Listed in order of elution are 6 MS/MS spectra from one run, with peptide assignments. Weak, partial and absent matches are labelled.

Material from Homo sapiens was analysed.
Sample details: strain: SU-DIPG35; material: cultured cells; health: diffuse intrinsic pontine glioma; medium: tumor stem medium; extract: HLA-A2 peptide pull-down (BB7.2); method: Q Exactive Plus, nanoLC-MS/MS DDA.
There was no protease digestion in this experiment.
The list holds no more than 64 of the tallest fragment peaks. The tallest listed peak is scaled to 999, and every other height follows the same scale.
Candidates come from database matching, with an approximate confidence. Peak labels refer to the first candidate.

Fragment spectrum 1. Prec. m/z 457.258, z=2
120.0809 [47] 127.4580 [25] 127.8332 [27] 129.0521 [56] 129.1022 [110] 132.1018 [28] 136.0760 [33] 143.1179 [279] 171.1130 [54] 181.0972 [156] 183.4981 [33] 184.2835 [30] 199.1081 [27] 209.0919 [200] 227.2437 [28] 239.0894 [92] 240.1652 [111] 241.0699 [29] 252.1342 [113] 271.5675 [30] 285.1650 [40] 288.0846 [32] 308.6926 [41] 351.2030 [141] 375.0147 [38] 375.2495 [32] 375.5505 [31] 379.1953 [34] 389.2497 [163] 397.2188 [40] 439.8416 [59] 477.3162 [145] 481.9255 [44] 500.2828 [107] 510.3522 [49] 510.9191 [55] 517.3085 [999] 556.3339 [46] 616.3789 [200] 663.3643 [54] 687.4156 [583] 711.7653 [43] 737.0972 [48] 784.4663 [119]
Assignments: 132.1018: y1; 389.2497: y3; 517.3085: y4; 616.3789: y5; 308.6926: y5++; 687.4156: y6; 784.4663: y7; 500.2828: y4-NH3; 209.0919: b2-H2O; 379.1953: b4-H2O; 199.1081: a2; 143.1179: AV-CO internal; 171.1130: AV internal; 285.1650: QR internal
Likeliest peptide: EPAVQRTL (98%)
Molecular formula: C39H68N12O13
Share of listed intensity explained: 62%
Order not shown by the fragments: R6-T7

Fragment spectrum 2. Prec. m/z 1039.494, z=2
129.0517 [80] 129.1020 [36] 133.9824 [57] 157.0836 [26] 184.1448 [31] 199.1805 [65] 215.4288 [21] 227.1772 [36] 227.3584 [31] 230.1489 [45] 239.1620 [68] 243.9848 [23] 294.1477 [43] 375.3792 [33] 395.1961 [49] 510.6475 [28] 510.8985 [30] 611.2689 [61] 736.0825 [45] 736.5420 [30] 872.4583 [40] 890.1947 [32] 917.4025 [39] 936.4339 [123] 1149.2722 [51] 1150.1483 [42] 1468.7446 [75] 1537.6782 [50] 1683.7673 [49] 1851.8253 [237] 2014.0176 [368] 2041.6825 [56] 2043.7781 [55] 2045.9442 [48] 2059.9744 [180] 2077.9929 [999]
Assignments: 294.1477: y2; 395.1961: y3; 611.2689: y5; 936.4339: y8; 1851.8253: y16; 227.1772: b2; 230.1489: y2-CH4SO; 917.4025: y16-H2O++; 199.1805: a2; 2077.9929: parent
Likeliest peptide: LIAQDNETEKPIDSETKM[Oxidation] (90%)
Molecular formula: C86H144N22O35S
Share of listed intensity explained: 52%
Order not shown by the fragments: A3-K10, P11-D13, S14-E15, K17-M18

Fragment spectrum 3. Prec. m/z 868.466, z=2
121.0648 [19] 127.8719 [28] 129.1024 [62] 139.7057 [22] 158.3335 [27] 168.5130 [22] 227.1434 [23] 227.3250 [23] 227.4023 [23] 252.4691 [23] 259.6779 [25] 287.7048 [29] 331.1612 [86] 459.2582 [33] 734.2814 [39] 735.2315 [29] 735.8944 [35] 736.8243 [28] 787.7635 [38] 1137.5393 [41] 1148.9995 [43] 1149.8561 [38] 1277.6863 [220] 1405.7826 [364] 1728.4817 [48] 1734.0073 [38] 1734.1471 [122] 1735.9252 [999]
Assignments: none
Likeliest peptide: no peptide assigned

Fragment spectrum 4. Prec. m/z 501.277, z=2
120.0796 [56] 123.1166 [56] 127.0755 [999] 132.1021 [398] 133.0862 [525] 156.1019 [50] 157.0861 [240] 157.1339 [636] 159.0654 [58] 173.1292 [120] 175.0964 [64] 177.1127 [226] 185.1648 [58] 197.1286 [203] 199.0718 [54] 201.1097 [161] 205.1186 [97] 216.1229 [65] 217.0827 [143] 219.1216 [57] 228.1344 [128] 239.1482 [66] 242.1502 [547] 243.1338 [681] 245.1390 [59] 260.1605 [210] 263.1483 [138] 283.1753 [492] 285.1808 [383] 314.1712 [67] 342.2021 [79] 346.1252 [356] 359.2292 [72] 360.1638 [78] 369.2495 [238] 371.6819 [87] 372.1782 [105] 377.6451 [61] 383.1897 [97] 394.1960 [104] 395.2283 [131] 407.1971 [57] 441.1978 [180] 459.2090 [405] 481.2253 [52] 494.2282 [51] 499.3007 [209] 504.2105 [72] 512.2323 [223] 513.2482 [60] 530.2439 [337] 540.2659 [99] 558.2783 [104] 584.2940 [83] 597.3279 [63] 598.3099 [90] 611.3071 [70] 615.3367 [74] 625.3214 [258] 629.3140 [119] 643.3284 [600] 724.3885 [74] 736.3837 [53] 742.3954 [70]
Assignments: 132.1021: y1; 260.1605: y2; 359.2292: y3; 243.1338: b2; 459.2090: b4; 643.3284: b6; 742.3954: b7; 242.1502: y2-H2O; 342.2021: y3-NH3; 441.1978: b4-H2O; 625.3214: b6-H2O; 724.3885: b7-H2O; 615.3367: a6; 314.1712: ELA internal; 346.1252: ESE internal
Likeliest peptide: LESELAVQL (90%); alternatively ALSEELVQL (5%)
Molecular formula: C44H76N10O16
Share of listed intensity explained: 34%
Order not shown by the fragments: L1-E2, S3-E4, L5-A6

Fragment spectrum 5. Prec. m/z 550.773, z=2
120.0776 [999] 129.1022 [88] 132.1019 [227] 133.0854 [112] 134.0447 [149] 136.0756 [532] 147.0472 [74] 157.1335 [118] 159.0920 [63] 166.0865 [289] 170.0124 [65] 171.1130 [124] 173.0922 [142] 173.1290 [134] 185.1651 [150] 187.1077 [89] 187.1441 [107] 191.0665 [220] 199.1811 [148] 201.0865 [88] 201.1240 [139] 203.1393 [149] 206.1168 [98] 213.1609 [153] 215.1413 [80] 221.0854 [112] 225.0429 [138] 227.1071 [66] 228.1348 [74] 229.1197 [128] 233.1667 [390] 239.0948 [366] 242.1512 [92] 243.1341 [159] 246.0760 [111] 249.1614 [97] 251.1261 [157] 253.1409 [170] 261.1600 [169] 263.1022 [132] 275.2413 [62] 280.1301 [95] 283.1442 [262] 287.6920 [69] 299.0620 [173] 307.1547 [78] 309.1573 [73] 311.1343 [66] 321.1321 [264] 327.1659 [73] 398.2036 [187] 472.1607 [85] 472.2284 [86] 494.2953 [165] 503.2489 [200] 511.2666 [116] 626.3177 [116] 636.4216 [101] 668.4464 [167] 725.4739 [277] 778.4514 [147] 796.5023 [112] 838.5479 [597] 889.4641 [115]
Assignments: none
Likeliest peptide: unknown

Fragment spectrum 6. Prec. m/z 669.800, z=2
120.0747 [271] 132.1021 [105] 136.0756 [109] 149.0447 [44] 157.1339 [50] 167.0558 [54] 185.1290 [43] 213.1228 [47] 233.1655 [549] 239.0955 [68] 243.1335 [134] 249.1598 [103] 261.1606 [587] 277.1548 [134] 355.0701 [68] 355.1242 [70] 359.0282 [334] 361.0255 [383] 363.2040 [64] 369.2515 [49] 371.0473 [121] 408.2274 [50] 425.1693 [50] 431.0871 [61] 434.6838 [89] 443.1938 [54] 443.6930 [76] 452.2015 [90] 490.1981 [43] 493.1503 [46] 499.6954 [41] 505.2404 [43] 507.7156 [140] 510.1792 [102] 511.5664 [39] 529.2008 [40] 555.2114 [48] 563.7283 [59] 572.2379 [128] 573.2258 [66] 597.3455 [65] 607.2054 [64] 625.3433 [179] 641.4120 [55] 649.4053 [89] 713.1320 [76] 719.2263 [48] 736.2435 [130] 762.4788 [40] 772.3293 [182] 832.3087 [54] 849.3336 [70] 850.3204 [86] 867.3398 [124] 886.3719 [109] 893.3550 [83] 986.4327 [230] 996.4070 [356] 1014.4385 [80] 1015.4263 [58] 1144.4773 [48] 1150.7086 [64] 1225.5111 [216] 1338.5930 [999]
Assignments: none
Likeliest peptide: unknown